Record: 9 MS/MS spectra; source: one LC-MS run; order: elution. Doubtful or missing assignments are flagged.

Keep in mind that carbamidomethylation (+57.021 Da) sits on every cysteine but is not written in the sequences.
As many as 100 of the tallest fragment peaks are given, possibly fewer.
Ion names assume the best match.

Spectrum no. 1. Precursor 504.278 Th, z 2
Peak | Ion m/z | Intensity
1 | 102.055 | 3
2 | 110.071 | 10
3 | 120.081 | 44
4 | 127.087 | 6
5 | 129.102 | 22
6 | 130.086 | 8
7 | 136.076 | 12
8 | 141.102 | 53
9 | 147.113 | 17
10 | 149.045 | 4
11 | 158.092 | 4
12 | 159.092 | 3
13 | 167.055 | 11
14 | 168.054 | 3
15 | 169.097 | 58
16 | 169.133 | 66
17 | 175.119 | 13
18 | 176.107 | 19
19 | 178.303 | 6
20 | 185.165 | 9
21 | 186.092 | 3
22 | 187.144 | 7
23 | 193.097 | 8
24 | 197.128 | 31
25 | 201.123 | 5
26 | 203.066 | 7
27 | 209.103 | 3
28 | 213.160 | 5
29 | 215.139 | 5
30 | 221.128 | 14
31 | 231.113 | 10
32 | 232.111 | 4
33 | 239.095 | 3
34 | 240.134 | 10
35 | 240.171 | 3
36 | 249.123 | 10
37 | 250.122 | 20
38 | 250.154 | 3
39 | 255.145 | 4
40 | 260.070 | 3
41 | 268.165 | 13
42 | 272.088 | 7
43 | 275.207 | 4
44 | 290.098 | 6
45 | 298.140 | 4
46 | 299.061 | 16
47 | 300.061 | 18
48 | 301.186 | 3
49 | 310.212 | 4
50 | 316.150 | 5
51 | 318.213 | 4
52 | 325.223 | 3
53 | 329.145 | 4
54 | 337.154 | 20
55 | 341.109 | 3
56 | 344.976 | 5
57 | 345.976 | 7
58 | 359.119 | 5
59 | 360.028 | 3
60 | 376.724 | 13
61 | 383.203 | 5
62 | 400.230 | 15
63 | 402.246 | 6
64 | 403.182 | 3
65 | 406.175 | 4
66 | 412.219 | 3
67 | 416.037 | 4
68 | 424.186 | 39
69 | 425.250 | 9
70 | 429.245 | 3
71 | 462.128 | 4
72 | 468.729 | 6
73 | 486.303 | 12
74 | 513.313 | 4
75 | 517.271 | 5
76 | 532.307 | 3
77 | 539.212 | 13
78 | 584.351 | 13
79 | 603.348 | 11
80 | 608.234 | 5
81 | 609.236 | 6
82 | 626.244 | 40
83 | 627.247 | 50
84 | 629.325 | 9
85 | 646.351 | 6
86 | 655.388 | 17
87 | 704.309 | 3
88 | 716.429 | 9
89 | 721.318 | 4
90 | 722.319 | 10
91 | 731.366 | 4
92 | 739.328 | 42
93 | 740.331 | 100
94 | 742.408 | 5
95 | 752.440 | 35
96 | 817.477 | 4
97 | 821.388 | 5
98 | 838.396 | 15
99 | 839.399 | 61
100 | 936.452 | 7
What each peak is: none made
Match: unassigned
Precursor neutral mass: 1006.541 Da

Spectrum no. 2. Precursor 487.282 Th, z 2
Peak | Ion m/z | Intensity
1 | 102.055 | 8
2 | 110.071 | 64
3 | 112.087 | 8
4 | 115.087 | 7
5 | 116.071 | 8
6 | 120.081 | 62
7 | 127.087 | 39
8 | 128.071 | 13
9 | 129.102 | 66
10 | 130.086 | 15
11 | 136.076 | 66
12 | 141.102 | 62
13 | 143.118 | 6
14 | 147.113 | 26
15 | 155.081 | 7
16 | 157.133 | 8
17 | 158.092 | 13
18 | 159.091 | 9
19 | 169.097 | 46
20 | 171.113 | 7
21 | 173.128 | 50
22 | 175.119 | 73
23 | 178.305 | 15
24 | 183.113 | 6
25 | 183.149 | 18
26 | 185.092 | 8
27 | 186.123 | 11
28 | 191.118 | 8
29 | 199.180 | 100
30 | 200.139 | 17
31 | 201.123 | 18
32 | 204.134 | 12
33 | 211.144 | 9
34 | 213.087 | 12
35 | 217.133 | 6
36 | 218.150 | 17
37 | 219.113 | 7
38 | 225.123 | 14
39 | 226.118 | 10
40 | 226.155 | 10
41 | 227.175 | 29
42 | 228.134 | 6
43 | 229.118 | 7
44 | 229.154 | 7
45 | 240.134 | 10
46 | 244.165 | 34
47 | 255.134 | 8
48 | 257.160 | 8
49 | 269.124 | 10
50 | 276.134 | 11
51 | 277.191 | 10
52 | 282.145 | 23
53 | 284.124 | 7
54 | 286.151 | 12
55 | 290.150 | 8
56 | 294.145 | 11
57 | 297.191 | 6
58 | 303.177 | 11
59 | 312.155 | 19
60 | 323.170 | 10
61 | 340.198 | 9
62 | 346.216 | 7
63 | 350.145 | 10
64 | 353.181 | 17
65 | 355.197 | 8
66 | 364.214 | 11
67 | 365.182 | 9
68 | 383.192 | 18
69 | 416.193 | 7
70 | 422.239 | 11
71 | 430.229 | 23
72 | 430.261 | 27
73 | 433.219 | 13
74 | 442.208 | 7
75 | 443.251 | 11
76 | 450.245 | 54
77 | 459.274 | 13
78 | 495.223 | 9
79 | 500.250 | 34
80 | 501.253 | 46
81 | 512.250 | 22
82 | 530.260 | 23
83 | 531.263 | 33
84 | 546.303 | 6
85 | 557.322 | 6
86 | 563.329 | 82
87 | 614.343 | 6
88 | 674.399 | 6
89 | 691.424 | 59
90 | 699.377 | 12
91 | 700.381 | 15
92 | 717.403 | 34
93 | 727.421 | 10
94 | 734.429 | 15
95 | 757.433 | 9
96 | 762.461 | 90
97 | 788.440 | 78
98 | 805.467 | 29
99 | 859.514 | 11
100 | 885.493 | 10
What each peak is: y6 = 762.461 | y4 = 563.329 | y1 = 175.119 | immonium F = 120.081 | y5 = 691.424 | y3 = 450.245 | y7^2+ = 430.261 | y1-NH3 = 158.092 | y3-NH3 = 433.219 | y2-NH3 = 286.151 | y7 = 859.514 | y2 = 303.177 | immonium R-NH3 = 112.087 | y5^2+ = 346.216 | y5-NH3 = 674.399 | internal PAK = 297.191 | y4-NH3 = 546.303
Match: [Carbamyl]-APAKIFQR
Estimated confidence: moderate, 65%
Other candidates: APAK[Carbamyl]IFQR - very weak, 25%
Precursor neutral mass: 972.549 Da

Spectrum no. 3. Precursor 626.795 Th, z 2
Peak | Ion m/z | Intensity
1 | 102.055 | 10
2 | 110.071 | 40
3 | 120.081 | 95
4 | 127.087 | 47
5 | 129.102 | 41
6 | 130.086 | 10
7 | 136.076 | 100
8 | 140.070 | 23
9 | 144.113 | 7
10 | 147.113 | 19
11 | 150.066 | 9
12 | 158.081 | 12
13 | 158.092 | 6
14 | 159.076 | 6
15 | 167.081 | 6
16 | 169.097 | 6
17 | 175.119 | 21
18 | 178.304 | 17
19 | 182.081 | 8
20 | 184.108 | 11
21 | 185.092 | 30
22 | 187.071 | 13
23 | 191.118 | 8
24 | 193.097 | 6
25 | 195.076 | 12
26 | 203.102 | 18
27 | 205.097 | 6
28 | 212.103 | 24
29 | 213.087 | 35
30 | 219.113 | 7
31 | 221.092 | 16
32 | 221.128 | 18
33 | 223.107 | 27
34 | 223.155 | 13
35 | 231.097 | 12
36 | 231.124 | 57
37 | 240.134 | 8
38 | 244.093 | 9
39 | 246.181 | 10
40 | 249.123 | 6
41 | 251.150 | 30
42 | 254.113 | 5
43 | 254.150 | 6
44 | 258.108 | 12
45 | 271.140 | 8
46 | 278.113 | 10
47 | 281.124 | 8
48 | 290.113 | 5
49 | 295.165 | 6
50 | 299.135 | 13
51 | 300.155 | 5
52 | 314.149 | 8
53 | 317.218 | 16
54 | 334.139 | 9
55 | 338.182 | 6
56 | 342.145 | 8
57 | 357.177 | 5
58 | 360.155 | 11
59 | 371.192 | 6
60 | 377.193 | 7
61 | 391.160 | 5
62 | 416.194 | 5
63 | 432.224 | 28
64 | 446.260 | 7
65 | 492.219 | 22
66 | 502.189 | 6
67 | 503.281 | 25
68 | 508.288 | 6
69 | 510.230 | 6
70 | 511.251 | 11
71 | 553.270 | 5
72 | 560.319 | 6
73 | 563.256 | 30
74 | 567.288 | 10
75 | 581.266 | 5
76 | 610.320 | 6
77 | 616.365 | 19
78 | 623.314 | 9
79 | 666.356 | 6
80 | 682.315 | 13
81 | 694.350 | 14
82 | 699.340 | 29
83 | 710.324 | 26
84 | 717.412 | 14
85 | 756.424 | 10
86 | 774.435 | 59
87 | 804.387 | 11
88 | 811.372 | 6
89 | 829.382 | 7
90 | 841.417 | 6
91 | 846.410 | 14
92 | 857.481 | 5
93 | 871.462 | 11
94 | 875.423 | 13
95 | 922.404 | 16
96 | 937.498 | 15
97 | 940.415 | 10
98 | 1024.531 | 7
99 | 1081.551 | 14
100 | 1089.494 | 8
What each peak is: immonium Y = 136.076 | immonium F = 120.081 | immonium H = 110.071 | b2-H2O = 213.087 | y3 = 432.224 | a2 = 203.102 | y7 = 875.423 | b2 = 231.097 | y6 = 804.387 | b3-H2O = 360.155 | a1 = 102.055 | b8-H2O = 940.415 | internal FAD = 334.139 | y1 = 182.081 | internal EKHL = 508.288 | y2 = 295.165 | y4 = 560.319 | internal DEKH = 510.230 | y9-H2O^2+ = 553.270
Match: ETFADEKHLY
Estimated confidence: strong, 90%
Other candidates: none
Protein: Glutathione peroxidase (O3P69_016323, A0AAW0TE57); Precursor neutral mass: 1251.575 Da; Order not shown by the fragments: E1-T2, D5-E6

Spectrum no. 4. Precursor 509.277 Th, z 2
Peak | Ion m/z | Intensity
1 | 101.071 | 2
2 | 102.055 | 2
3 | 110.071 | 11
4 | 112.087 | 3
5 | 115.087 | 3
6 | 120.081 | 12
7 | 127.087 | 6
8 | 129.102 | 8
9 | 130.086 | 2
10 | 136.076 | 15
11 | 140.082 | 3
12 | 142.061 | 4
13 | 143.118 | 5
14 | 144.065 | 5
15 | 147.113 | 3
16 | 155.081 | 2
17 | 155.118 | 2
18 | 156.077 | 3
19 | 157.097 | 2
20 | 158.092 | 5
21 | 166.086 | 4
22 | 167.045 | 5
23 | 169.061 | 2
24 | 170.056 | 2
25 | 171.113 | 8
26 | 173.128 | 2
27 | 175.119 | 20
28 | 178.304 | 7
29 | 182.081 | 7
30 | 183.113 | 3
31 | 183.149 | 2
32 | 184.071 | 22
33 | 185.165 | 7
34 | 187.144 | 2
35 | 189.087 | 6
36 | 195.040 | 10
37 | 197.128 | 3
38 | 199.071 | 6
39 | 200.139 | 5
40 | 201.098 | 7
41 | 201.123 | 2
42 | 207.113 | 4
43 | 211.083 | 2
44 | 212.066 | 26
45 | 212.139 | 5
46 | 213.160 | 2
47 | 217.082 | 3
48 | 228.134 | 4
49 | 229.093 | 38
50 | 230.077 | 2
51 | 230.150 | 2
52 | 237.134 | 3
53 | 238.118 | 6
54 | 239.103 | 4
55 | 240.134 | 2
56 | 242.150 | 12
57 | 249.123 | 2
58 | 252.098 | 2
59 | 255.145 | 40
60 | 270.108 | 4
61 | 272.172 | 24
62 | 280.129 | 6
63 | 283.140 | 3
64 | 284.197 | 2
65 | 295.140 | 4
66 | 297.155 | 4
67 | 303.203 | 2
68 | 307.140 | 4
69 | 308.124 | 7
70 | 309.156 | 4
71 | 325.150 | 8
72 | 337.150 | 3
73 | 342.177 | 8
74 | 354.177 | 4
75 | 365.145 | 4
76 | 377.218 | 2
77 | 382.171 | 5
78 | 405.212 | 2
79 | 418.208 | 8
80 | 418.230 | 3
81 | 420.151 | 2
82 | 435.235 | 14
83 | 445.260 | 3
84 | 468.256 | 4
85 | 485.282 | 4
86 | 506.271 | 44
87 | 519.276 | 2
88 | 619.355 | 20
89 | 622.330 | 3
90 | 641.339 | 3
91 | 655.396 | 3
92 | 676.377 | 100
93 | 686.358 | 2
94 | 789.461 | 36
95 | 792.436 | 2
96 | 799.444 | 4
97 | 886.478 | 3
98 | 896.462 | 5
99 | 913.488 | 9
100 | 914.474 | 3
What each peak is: y6 = 676.377 | y4 = 506.271 | y2-NH3 = 255.145 | b2 = 229.093 | y7 = 789.461 | b2-NH3 = 212.066 | y2 = 272.172 | y5 = 619.355 | y1 = 175.119 | immonium Y = 136.076 | y3 = 435.235 | internal GLA = 242.150 | y3-NH3 = 418.208 | b3 = 342.177 | internal LG = 171.113 | b3-NH3 = 325.150 | a2 = 201.098 | b4-NH3 = 382.171 | internal NL-CO = 200.139 | y1-NH3 = 158.092 | internal LG-CO = 143.118 | internal NL = 228.134 | y8-NH3 = 886.478 | immonium R-NH3 = 112.087 | internal LGL = 284.197 | b2-H2O = 211.083 | internal GLAY = 405.212
Match: NNLGLAYPR
Estimated confidence: very strong, 99%
Other candidates: none
Protein: Persulfide dioxygenase ETHE1, mitochondrial (O3P69_005751, A0AAW0UA82); Precursor neutral mass: 1016.539 Da; Order not shown by the fragments: none

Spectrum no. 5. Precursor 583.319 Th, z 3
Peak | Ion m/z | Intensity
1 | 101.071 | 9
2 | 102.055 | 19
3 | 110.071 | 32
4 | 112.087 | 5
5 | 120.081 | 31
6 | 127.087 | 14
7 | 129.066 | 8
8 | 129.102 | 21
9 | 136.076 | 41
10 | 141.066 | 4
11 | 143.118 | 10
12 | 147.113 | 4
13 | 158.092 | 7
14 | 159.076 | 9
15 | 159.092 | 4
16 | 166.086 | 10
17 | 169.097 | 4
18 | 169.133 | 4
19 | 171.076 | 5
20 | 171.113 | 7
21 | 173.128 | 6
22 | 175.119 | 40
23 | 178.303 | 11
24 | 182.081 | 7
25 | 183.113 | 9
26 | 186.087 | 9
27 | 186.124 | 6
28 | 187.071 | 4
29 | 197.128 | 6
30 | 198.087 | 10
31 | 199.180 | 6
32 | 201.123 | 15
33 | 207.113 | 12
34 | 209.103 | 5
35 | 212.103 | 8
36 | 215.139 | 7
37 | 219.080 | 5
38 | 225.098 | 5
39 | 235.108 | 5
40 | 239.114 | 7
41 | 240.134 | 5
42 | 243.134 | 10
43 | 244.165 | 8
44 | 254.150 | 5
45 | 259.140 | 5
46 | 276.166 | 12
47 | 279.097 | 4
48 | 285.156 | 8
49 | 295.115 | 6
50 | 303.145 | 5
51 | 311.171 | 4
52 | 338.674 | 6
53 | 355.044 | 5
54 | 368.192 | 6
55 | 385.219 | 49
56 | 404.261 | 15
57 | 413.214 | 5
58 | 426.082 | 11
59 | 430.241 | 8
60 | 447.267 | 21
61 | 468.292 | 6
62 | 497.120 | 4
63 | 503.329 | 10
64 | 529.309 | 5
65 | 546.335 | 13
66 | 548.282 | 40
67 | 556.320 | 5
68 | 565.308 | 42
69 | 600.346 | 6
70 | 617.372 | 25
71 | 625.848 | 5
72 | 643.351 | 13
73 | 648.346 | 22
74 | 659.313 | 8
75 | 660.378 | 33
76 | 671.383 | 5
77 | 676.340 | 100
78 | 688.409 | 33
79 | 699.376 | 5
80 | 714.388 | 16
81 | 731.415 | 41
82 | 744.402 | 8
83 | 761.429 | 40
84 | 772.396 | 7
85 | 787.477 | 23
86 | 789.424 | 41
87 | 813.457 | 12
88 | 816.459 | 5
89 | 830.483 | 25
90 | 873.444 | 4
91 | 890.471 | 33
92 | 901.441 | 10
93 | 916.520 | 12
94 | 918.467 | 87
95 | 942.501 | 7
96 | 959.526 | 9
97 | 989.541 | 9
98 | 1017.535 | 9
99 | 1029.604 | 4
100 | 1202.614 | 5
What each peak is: b5 = 676.340 | b7 = 918.467 | b3 = 385.219 | y6 = 731.415 | b6 = 789.424 | immonium Y = 136.076 | b4 = 548.282 | a6 = 761.429 | y1 = 175.119 | y5 = 660.378 | a7 = 890.471 | y7 = 830.483 | a5 = 648.346 | y3 = 447.267 | immonium E = 102.055 | y6-NH3 = 714.388 | b2-NH3^2+ = 127.087 | y4 = 546.335 | y5-NH3 = 643.351 | y2 = 276.166 | y7-NH3 = 813.457 | b7-NH3 = 901.441 | internal VA-CO = 143.118 | internal LE = 243.134 | b8 = 1017.535 | a8 = 989.541 | y8 = 959.526 | immonium Q = 101.071 | internal AN = 186.087 | y3-NH3 = 430.241 | internal VAN = 285.156 | b5-NH3 = 659.313 | y1-NH3 = 158.092 | internal VA = 171.113 | y8-NH3 = 942.501 | internal LE-CO = 215.139 | b6-NH3 = 772.396 | b5^2+ = 338.674 | b3-NH3 = 368.192 | y2-NH3 = 259.140 | immonium R-NH3 = 112.087 | y4-NH3 = 529.309 | b10 = 1202.614 | internal DY = 279.097
Match: RLDYQLEVANVK[Carbamyl]TR
Estimated confidence: strong, 90%
Other candidates: none
Protein: ATP synthase subunit b (O3P69_016111, A0AAW0TA60); Precursor neutral mass: 1746.935 Da; Order not shown by the fragments: R1-D3

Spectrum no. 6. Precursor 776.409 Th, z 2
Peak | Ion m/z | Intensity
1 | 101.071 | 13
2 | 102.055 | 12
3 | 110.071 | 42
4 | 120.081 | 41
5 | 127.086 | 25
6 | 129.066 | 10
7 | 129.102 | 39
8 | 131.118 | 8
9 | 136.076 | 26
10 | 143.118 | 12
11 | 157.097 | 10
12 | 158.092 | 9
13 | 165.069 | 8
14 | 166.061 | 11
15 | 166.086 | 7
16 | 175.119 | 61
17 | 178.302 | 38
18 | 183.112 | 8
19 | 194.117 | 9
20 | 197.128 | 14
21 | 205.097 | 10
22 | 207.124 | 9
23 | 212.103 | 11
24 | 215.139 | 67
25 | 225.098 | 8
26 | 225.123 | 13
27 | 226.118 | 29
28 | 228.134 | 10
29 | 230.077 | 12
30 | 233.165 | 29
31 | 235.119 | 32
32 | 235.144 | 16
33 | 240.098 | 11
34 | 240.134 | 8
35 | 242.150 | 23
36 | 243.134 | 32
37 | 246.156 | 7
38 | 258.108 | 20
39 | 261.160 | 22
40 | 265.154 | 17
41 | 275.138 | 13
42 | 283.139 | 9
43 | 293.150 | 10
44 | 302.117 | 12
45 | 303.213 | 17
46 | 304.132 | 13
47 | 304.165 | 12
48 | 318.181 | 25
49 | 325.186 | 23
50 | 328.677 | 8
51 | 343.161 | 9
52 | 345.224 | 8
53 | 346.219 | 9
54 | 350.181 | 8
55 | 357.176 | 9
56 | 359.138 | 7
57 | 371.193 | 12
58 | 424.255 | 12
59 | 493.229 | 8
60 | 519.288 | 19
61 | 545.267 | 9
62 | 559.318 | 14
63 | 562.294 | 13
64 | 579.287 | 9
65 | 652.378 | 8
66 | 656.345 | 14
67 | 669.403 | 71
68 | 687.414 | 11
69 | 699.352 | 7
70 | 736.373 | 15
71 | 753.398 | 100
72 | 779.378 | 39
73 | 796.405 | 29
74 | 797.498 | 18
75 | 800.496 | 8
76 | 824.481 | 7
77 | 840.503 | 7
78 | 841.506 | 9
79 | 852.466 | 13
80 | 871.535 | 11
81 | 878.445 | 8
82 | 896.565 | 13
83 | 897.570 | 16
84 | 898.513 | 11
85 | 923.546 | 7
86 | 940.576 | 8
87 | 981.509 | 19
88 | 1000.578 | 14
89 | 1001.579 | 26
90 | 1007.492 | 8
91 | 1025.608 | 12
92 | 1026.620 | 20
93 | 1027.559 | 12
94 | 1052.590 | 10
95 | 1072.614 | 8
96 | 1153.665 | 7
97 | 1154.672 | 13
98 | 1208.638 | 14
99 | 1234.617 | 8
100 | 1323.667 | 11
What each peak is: y6 = 753.398 | y1 = 175.119 | immonium H = 110.071 | y8 = 981.509 | y4 = 519.288 | y2 = 303.213 | y6-NH3 = 736.373 | y11 = 1208.638 | y5 = 656.345 | a2 = 101.071 | y7 = 852.466 | immonium E = 102.055 | internal DGG = 230.077 | y12 = 1323.667 | b3 = 228.134 | b2 = 129.066 | internal PHSEK = 579.287 | b4 = 343.161 | internal GGIE = 357.176 | y1-NH3 = 158.092
Match: GAVDGGIEVPHSEKR at M+1
Estimated confidence: strong, 90%
Other candidates: none
Precursor neutral mass: 1550.803 Da (M+1 peak); Order not shown by the fragments: G1-A2, G5-I7, S12-E13

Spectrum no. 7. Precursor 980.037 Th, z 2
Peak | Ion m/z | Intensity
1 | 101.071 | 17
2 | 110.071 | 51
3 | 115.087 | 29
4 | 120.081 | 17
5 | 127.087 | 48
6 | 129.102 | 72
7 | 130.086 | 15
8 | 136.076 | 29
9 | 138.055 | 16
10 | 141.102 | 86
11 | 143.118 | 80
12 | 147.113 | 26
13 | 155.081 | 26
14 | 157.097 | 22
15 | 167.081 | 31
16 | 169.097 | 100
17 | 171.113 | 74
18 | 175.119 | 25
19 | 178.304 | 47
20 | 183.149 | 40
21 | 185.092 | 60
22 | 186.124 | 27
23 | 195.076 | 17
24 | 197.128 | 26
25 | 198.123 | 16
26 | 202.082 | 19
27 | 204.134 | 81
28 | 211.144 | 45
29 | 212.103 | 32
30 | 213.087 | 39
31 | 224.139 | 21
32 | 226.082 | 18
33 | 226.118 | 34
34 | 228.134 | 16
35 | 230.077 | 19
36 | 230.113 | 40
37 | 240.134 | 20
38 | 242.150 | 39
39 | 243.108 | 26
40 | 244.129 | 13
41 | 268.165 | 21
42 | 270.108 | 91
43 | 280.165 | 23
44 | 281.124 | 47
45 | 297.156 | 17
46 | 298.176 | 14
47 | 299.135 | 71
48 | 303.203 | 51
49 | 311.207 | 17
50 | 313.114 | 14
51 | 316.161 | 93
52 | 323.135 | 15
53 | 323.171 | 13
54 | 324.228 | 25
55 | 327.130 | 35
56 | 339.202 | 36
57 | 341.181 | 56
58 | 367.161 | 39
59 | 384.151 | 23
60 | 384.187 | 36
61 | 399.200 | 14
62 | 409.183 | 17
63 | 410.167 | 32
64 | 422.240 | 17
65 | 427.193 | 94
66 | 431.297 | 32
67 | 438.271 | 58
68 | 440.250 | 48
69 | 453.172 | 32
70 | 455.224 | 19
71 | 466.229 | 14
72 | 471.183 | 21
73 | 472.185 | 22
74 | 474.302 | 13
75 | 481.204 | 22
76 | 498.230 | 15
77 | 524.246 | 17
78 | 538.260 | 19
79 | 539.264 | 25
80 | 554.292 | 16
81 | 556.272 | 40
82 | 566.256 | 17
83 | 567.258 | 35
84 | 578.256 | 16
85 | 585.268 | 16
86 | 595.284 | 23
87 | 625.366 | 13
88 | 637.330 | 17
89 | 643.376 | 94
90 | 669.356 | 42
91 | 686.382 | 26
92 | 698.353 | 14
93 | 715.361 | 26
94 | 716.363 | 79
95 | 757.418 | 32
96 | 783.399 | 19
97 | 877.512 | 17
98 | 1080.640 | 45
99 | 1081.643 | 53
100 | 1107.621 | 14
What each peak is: none made
Match: unassigned
Precursor neutral mass: 1958.059 Da

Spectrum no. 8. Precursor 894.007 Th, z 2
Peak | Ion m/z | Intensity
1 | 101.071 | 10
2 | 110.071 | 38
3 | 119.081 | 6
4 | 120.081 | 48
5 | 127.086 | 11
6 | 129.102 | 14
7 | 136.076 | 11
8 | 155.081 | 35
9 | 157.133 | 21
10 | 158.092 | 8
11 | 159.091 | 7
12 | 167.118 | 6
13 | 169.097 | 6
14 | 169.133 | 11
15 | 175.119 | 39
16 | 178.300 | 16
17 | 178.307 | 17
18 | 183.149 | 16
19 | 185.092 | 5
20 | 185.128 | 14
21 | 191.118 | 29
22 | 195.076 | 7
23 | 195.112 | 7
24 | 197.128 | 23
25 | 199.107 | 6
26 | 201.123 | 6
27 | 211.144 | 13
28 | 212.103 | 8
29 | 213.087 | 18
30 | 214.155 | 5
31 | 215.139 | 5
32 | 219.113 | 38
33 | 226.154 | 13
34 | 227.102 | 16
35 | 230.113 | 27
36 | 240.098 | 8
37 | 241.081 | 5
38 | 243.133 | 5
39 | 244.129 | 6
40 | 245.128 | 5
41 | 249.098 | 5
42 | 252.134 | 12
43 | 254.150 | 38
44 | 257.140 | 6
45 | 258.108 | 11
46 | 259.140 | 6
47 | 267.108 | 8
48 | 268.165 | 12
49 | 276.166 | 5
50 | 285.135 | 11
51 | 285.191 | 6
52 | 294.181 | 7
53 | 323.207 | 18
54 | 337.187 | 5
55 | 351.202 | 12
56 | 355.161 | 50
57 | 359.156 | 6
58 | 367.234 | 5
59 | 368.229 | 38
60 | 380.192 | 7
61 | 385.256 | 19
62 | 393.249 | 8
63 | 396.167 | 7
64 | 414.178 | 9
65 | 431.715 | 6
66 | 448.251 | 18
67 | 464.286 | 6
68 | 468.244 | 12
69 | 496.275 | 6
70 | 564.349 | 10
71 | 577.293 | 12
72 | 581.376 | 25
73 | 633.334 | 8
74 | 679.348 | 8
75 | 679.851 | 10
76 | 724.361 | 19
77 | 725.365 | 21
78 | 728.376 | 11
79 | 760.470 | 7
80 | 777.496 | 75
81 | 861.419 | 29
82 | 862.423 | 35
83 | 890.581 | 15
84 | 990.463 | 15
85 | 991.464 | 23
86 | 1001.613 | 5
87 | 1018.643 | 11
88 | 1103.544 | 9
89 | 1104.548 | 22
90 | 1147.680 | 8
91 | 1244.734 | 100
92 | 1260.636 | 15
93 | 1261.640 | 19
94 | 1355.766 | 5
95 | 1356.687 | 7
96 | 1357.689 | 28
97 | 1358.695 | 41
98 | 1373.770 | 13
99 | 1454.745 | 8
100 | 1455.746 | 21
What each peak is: y11 = 1244.734 | y7 = 777.496 | internal QEP = 355.161 | y1 = 175.119 | y3-NH3 = 368.229 | y5 = 581.376 | a2 = 157.133 | y3 = 385.256 | y8 = 890.581 | b2 = 185.128 | y12 = 1373.770 | b3-H2O = 268.165 | internal PEQI = 468.244 | y9 = 1018.643 | y5-NH3 = 564.349 | immonium Q = 101.071 | y1-NH3 = 158.092 | y10 = 1147.680 | internal PVPV = 393.249 | internal PVP = 294.181 | y7-NH3 = 760.470 | internal TQE = 359.156 | b2-H2O = 167.118 | y12-H2O = 1355.766 | y9-NH3 = 1001.613
Match: ALTQEPEQIPVPVPLR
Estimated confidence: very strong, 99%
Other candidates: none
Protein: Serine aminopeptidase S33 domain-containing protein (O3P69_006089, A0AAW0U6F5); Precursor neutral mass: 1785.999 Da; Order not shown by the fragments: A1-L2, T3-Q4, P10-V11, P12-V13, P14-L15

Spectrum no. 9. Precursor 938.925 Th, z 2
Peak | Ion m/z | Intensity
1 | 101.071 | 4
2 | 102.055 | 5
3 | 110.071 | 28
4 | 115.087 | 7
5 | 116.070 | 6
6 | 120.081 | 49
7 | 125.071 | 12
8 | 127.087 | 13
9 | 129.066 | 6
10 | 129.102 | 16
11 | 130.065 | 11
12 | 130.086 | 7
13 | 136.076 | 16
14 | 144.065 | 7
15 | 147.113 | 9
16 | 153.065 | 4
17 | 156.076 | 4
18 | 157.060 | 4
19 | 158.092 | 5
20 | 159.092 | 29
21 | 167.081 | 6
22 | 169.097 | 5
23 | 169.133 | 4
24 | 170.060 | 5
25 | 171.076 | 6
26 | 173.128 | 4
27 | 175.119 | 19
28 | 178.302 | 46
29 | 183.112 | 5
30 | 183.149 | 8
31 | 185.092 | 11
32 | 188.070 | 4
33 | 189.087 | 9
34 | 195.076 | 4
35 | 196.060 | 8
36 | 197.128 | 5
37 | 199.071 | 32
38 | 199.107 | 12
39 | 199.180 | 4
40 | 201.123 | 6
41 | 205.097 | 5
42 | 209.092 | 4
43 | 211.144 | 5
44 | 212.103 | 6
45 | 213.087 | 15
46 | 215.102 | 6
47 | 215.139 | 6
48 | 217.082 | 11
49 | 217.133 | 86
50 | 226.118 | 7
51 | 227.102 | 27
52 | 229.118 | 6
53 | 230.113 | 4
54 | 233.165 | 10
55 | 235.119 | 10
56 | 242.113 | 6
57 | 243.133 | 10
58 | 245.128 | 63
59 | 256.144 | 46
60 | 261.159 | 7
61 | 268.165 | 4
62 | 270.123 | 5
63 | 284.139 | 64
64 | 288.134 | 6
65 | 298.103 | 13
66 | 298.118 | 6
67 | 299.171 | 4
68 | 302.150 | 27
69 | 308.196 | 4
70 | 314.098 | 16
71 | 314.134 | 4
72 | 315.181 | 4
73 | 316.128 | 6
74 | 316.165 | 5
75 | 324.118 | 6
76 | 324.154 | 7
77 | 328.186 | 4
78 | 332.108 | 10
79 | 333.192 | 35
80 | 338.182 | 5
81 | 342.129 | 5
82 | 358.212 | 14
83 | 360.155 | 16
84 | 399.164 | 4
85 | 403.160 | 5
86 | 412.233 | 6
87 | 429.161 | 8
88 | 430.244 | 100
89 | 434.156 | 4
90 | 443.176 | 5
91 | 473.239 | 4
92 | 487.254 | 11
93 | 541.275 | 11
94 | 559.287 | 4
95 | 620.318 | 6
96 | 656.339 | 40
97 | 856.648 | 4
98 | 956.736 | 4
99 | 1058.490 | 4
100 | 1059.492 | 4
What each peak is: y3 = 430.244 | immonium F = 120.081 | y5 = 656.339 | y2 = 333.192 | b2-H2O = 199.071 | immonium W = 159.092 | b3-H2O = 314.098 | internal DPF = 360.155 | y1-H2O = 129.102 | internal PFL = 358.212 | internal PFLE = 487.254 | b2 = 217.082 | y4-H2O = 541.275 | b3 = 332.108 | a2 = 189.087 | y1 = 147.113 | b4 = 429.161 | internal PEP = 324.154 | y1-NH3 = 130.086 | y3-H2O = 412.233 | internal DPE-H2O = 324.118 | internal DPE = 342.129 | y2-NH3 = 316.165 | internal WTD = 403.160 | immonium E = 102.055 | internal TDPE = 443.176 | y4 = 559.287 | internal DPFL = 473.239 | y2-H2O = 315.181 | y8 13C = 1059.492 | y8 = 1058.490 | internal TDP = 314.134
Match: DTDPFLEWTDPEPWK at M+1
Estimated confidence: very strong, 99%
Other candidates: none
Precursor neutral mass: 1875.835 Da (M+1 peak); Order not shown by the fragments: D1-T2, F5-E7, W8-D10

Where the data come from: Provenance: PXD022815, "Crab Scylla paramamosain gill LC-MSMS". Sampled organism(s): Scylla paramamosain. Gill proteins extracted with 8 M urea and sonication, cleaned up, separated by SDS-PAGE in five fractions, in-gel trypsin digestion, fractions pooled; C18 nanoLC with 194 min gradient on Orbitrap Fusion Lumos, DDA HCD; MaxQuant LFQ. The proteins were cleaved with trypsin. Acquired on Orbitrap Fusion Lumos with HCD.